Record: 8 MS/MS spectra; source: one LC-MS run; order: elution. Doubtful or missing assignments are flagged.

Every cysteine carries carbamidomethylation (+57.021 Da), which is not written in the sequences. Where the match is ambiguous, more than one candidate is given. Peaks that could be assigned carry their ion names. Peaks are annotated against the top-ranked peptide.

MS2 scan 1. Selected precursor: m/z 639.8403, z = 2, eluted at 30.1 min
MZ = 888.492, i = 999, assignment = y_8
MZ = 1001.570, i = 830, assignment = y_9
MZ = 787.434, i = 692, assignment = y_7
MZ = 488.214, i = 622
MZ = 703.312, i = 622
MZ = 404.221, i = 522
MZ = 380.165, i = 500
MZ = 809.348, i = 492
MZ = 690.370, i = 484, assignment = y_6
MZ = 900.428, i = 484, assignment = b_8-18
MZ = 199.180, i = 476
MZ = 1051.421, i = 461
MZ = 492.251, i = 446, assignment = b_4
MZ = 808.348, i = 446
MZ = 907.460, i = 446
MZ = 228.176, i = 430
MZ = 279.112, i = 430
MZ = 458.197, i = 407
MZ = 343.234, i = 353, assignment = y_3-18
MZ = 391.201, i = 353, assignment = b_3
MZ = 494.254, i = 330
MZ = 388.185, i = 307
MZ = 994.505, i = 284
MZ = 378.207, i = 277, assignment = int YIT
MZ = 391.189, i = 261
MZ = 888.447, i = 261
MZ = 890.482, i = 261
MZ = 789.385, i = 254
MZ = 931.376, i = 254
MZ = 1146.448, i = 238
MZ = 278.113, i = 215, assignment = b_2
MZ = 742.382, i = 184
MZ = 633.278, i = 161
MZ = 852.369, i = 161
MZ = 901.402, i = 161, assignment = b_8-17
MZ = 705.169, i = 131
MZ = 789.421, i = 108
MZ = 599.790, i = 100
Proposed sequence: NYITPTNNTIK
Reliability: fairly high, 90%

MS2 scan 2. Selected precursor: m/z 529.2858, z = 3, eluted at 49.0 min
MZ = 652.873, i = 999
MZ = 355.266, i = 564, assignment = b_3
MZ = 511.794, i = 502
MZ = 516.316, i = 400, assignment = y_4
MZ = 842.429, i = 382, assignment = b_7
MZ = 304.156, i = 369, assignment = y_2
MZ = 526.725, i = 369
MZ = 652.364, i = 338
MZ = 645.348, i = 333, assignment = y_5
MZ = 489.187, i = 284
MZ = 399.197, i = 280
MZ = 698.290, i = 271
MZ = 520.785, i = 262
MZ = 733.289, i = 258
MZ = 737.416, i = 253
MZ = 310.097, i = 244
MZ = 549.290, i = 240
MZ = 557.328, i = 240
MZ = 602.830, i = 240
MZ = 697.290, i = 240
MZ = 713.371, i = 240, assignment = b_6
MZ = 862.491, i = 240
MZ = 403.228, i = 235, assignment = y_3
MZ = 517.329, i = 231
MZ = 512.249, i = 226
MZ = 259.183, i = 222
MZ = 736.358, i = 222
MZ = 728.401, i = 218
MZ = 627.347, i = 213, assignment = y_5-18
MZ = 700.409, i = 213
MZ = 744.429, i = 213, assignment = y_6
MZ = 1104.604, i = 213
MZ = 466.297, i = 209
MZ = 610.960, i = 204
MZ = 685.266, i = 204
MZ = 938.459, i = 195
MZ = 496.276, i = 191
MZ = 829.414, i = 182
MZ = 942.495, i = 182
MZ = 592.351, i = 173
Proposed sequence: KLIDNEEVEIVER
Reliability: high, 99%
Protein's organism: Flavobacterium johnsoniae

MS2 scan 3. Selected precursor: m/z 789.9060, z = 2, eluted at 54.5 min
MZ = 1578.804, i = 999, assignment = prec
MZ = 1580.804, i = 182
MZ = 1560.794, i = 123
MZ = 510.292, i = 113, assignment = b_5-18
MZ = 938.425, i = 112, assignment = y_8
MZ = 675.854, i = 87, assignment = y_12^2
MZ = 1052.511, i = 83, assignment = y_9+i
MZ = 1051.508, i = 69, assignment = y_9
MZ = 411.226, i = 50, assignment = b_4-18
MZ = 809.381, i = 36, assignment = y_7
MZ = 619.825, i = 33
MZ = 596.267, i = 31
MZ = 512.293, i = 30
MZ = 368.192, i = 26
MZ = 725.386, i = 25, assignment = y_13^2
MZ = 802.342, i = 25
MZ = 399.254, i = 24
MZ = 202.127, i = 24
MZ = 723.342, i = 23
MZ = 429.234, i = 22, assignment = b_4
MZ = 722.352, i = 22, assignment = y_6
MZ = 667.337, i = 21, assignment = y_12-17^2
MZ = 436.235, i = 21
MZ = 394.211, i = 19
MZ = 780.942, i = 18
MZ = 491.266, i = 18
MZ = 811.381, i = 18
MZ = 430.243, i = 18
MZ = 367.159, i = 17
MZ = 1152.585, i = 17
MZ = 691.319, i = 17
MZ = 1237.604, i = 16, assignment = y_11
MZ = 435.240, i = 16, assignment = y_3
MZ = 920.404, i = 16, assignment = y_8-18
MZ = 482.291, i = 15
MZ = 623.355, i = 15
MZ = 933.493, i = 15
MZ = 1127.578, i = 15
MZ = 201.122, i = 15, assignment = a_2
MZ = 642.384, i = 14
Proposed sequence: EVLSVLESATDKCK
Reliability: high, 99%

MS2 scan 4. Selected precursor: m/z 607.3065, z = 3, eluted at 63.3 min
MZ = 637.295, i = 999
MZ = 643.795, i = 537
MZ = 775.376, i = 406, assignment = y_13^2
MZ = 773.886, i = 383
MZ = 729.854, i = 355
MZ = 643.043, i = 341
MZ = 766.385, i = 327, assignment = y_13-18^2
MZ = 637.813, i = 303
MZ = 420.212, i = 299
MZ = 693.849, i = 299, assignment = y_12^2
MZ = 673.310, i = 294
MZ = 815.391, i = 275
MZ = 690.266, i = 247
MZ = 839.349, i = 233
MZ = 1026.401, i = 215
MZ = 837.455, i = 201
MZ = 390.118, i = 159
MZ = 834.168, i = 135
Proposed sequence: AQAYPQWAEIDGTLTR
Reliability: low, 60%

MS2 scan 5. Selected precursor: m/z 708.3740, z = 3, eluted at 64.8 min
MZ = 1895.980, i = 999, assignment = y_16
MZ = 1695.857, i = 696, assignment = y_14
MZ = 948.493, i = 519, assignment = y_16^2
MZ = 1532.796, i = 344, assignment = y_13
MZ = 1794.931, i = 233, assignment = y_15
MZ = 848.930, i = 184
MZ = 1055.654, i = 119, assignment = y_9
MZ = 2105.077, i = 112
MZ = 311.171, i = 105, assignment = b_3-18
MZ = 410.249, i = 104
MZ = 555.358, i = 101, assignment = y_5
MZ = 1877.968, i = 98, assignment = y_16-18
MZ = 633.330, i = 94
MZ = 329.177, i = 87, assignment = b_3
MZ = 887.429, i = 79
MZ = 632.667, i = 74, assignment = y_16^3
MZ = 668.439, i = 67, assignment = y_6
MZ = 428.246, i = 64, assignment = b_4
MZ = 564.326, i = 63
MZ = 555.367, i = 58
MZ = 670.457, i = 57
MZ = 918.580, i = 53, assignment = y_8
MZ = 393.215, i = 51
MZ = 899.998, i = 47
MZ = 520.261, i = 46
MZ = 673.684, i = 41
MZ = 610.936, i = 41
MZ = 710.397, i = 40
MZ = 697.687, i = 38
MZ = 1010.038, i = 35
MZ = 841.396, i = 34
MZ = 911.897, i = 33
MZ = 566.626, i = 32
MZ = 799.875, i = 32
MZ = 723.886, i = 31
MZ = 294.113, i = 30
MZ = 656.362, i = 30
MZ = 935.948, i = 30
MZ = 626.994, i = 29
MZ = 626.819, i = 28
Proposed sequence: NITVYSTCEHHLLPIIGR
Reliability: fairly high, 90%
Protein's organism: Flavobacterium johnsoniae

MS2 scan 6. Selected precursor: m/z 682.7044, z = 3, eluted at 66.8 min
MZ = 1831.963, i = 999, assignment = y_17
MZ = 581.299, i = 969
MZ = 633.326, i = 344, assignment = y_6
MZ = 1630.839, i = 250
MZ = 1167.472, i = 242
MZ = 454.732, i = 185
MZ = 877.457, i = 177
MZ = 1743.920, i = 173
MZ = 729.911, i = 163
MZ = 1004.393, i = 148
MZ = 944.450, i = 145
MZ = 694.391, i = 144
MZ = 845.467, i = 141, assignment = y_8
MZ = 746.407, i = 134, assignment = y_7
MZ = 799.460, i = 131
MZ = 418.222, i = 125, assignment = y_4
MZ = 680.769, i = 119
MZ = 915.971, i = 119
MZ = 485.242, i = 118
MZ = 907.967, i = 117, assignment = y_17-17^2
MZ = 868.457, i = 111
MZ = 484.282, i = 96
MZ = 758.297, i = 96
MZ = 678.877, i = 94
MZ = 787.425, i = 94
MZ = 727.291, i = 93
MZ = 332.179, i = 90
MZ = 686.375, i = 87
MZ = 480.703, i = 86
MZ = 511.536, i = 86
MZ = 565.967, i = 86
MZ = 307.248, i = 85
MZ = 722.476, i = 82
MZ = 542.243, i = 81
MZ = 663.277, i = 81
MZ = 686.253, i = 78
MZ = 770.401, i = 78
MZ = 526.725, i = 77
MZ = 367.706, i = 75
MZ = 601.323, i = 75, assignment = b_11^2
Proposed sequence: TISATDIKEIEVITNPSSK
Reliability: fairly high, 90%
Protein's organism: Flavobacterium johnsoniae

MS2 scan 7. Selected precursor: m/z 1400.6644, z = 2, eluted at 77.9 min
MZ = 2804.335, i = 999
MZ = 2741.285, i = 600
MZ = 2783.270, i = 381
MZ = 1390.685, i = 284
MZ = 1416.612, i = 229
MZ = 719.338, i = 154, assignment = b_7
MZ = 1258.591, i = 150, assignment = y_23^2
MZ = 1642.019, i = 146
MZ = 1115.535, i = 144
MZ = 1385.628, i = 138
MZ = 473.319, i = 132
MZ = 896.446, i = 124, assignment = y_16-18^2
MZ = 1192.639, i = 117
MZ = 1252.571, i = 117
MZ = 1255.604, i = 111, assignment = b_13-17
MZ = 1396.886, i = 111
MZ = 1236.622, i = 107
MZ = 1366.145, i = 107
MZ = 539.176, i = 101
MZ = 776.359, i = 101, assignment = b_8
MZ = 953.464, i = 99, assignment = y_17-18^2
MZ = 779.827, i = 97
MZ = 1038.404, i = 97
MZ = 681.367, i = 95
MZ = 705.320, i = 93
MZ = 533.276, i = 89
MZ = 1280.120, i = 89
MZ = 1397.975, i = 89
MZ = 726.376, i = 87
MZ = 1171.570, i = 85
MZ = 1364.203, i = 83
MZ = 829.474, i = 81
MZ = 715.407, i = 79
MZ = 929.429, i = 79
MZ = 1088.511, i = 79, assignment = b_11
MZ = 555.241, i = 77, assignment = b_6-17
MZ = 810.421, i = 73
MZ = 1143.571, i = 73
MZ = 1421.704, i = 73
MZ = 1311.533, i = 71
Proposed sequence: QGVADTFGTNPLALADFSNTTNENFR
Reliability: low, 60%

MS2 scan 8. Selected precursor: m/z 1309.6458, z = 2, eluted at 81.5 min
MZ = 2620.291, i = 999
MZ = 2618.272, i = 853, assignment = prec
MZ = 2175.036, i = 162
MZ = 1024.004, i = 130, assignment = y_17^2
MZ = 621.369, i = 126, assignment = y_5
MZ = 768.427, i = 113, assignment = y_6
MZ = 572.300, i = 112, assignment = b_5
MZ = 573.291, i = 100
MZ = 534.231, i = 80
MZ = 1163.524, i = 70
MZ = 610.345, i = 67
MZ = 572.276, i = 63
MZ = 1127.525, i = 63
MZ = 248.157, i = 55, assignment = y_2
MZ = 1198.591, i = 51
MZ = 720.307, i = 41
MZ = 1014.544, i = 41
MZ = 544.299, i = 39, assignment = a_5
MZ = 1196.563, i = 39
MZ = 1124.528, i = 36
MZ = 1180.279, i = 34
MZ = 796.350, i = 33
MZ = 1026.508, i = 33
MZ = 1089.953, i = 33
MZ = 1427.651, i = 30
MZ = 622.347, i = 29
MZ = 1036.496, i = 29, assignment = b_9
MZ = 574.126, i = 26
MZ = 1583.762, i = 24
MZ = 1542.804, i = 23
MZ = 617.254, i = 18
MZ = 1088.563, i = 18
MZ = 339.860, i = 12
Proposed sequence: VLETEPGYFSWIQNADFPLYTK
Reliability: low, 60%

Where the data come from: Sample species: Flavobacterium johnsoniae. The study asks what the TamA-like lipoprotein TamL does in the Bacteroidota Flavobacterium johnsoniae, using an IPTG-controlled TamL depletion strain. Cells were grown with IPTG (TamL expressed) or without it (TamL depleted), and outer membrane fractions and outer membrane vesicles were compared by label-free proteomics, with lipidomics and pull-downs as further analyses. The peptides come from proteins digested with trypsin. The data come from timsTOF Pro.